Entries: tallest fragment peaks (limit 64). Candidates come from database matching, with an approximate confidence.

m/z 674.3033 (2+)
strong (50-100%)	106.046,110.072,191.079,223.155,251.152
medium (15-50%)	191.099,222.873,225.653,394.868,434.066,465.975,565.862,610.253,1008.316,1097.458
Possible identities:
#1 HISC[+57.0215]DDDTTRK 60%
Peak assignments:
ion	m/z
immonium H	110.072
a(2)	223.155
b(2)	251.152
y(9)	1097.458

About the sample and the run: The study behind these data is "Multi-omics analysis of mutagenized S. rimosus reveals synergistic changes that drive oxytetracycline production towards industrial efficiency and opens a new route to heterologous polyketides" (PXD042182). Sample species: Streptomyces rimosus subsp. rimosus. Recorded for this sample: material: cells. Proteins were cut into peptides with trypsin. MS/MS acquired on Q Exactive HF. Processing: isotope clusters collapsed and converted to charge 1; other peaks left as measured.